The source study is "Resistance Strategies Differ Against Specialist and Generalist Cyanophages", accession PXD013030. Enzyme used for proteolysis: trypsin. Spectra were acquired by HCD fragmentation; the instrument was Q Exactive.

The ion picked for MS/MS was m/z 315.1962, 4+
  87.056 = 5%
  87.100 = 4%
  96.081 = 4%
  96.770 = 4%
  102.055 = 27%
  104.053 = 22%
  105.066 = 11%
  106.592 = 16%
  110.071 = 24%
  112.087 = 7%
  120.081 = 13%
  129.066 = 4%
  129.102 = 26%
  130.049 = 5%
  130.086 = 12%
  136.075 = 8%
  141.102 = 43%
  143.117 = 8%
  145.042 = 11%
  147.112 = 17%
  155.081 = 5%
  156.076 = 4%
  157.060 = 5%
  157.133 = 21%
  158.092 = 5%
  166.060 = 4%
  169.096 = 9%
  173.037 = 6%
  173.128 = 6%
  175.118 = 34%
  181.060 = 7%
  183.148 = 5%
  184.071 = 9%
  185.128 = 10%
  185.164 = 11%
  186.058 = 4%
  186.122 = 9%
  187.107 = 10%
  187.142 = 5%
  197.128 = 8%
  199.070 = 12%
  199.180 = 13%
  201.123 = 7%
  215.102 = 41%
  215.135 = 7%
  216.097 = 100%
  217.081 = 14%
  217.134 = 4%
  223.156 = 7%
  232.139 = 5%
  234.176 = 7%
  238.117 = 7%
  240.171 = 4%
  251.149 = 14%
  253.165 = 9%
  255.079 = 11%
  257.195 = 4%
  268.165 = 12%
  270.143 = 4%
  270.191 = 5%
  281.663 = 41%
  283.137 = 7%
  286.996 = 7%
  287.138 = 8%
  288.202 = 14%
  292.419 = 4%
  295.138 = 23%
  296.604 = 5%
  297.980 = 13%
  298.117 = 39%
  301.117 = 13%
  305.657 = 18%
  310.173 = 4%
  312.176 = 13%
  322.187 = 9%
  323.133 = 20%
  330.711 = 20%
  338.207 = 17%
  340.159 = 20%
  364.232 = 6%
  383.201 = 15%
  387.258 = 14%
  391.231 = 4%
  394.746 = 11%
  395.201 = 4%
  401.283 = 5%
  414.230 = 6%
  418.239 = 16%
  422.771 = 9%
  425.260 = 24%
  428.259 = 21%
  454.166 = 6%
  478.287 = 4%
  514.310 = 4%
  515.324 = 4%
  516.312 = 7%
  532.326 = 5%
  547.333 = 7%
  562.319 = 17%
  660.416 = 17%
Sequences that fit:
  [Carbamidomethyl]-KVEAIIRPFK: very low
  K[Carbamidomethyl]VEAIIRPFK: very low
Positional isomers that this scan does not fully resolve.
Observed mass: 1256.756 Da
Assigned peaks (top candidate): 102.055 = imm. E; 129.102 = y1-H2O; 330.711 = y5^2; 660.416 = y5; 147.112 = y1; 120.081 = imm. F; 130.086 = y1-NH3; 268.165 = b2-NH3; 422.771 = y7^2; 186.122 = b1; 547.333 = y4; 112.087 = imm. R-NH3; 414.230 = b3; 478.287 = y8-H2O^2; 257.195 = a2; 391.231 = y3